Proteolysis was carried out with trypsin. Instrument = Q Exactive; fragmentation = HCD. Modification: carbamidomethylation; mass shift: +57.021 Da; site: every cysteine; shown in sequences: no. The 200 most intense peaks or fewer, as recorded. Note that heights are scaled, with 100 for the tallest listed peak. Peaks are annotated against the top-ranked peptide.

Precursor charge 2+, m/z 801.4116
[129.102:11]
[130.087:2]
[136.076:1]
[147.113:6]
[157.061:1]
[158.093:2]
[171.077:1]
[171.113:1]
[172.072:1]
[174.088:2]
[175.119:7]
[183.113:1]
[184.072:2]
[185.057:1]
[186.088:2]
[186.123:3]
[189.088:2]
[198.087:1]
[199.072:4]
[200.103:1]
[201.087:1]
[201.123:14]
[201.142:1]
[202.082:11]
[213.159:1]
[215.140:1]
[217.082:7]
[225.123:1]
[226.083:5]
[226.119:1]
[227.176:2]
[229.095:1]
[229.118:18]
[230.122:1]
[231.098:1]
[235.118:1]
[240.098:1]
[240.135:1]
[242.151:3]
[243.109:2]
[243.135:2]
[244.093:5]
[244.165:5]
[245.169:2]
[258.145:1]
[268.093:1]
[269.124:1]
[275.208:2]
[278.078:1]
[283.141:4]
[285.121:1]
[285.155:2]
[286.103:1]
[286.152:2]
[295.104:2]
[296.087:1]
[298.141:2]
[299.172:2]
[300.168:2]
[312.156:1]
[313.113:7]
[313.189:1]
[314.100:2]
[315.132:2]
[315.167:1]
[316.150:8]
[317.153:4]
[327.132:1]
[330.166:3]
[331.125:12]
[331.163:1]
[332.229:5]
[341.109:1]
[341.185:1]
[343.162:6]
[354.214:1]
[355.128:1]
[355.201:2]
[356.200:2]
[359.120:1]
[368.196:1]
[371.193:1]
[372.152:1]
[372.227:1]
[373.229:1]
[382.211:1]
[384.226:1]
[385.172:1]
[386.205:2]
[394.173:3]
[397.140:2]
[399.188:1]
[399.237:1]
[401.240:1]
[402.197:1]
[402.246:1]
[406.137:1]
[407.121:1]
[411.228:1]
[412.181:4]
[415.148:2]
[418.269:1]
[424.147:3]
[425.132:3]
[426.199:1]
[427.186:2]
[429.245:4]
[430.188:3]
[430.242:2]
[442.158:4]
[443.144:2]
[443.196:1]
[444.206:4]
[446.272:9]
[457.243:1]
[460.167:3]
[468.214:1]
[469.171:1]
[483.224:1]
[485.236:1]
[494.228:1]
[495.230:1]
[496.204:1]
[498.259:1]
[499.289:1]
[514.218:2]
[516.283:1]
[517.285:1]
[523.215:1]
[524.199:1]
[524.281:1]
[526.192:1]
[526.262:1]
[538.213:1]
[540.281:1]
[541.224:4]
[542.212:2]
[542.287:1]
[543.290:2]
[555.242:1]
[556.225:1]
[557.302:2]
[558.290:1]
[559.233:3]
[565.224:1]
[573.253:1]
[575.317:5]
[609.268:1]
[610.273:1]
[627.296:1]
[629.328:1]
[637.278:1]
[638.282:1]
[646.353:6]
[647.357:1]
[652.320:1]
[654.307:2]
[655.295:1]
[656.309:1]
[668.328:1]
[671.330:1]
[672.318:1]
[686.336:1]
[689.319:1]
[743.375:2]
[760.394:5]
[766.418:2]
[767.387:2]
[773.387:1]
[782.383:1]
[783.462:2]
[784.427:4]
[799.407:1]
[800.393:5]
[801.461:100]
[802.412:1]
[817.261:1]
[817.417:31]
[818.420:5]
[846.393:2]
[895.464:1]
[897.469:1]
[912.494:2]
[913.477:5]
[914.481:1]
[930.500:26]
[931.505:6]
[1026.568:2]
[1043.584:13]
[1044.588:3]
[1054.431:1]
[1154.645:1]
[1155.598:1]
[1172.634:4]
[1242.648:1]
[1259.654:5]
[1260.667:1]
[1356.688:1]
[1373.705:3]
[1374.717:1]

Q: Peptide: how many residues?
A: 15 residues.

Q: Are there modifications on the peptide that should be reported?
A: No modification to report.

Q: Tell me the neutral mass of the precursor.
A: 1600.809 Da, where the mass equals 2 times (m/z − 1.00728).

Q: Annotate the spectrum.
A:
m/z 147.113: y1+ +K
m/z 275.208: y2+ +K
m/z 332.229: y3+ +G
m/z 446.272: y4+ +N
m/z 575.317: y5+ +E
m/z 646.353: y6+ +A
m/z 760.394: y7+ +N
m/z 817.417: y8+ +G
m/z 930.500: y9+ +L
m/z 1043.584: y10+ +I
m/z 1172.634: y11+ +E
m/z 1259.654: y12+ +S
m/z 1373.705: y13+ +N
m/z 229.118: b2+ +VE
m/z 343.162: b3+ +N
m/z 430.188: b4+ +S
m/z 559.233: b5+ +E
m/z 672.318: b6+ +I
m/z 129.102: y1-H2O+
m/z 130.087: y1-NH3+
m/z 429.245: y4-NH3+
m/z 557.302: y5-H2O+
m/z 558.290: y5-NH3+
m/z 629.328: y6-NH3+
m/z 743.375: y7-NH3+
m/z 799.407: y8-H2O+
m/z 912.494: y9-H2O+
m/z 913.477: y9-NH3+
m/z 457.243: y9-NH3++
m/z 1155.598: y11-NH3+
m/z 1356.688: y13-NH3+
m/z 412.181: b4-H2O+
m/z 541.224: b5-H2O+
m/z 542.212: b5-NH3+
m/z 654.307: b6-H2O+
m/z 655.295: b6-NH3+
m/z 767.387: b7-H2O+
m/z 201.123: a2+
m/z 315.167: a3+
m/z 402.197: a4+
m/z 158.093: internal NA-CO
m/z 171.113: internal LG
m/z 172.072: internal GN
m/z 174.088: internal NS-CO
m/z 184.072: internal NS-H2O
m/z 186.088: internal NA
m/z 186.123: internal GK
m/z 189.088: internal SE-CO
m/z 199.072: internal SE-H2O
m/z 201.087: internal AE
m/z 202.082: internal NS
m/z 215.140: internal EI-CO
m/z 217.082: internal SE
m/z 225.123: internal EI-H2O
m/z 226.083: internal EN-H2O
m/z 227.176: internal IL
m/z 243.109: internal GNA
m/z 243.135: internal EI
m/z 244.093: internal EN
m/z 285.155: internal LGN
m/z 300.168: internal NGK
m/z 312.156: internal SEI-H2O
m/z 313.113: internal ENS-H2O
m/z 315.132: internal NAE
m/z 330.166: internal SEI
m/z 331.125: internal ENS
m/z 372.152: internal GNAE
m/z 444.206: internal NSEI
m/z 460.167: internal ENSE
m/z 230.122: b2+ isotope
m/z 647.357: y6+ isotope
m/z 818.420: y8+ isotope
m/z 914.481: y9-NH3+ isotope
m/z 931.505: y9+ isotope
m/z 1044.588: y10+ isotope
m/z 1260.667: y12+ isotope
m/z 1374.717: y13+ isotope

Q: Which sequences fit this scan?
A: VENSEILGNAENGKK (confident, 99%)

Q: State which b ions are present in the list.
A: b2, b3, b4, b5 and b6.